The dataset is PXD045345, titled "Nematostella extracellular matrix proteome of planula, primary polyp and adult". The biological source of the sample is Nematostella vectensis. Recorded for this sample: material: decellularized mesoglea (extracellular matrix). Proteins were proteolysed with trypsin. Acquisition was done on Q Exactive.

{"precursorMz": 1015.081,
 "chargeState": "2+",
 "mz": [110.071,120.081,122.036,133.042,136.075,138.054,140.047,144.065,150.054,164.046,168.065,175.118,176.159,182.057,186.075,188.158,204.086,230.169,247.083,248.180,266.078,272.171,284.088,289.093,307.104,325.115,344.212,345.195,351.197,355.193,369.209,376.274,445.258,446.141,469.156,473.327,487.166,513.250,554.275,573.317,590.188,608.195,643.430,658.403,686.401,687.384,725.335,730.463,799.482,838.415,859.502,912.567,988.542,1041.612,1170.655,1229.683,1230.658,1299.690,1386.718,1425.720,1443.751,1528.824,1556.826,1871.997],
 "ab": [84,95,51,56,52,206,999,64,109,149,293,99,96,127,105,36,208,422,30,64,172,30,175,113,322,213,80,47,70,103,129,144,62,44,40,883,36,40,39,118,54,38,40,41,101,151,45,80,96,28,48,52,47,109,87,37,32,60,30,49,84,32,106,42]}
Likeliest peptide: [+229.1629]-NTQIILQ[+0.9840]EESGIPK[+229.1629]
Match confidence: confident, 99%
PTMs: a TMT 6/10/11-plex tag on the N-terminus, deamidation on Q7 and a TMT 6/10/11-plex tag on K14 | Formula: C84[13C]8H155N19[15N]2O29 | Monoisotopic mass: 2028.1509 Da | Intensity explained: 37% | Backbone bonds with an ion: 13 of 13 | Protein: methylmalonyl-CoA mutase (NEMVEDRAFT_v1g238314, A7RHJ6) | Location: 454-467 | Protein's organism: Nematostella vectensis | Neutral mass: 2028.147 Da | Order not shown by the fragments: none
Fragment ions:
| m/z | ion |
|---|---|
| 230.169 | whole tag |
| 344.212 | b1 |
| 355.193 | internal SGIP |
| 376.274 | y1 |
| 445.258 | b2 |
| 473.327 | y2 |
| 573.317 | b3 |
| 643.430 | y4 |
| 658.403 | a4 |
| 686.401 | b4 |
| 730.463 | y5 |
| 799.482 | b5 |
| 859.502 | y6 |
| 912.567 | b6 |
| 988.542 | y7 |
| 1041.612 | b7 |
| 1170.655 | b8 |
| 1299.690 | b9 |
| 1386.718 | b10 |
| 1425.720 | b11-18 |
| 1443.751 | b11 |
| 1556.826 | b12 |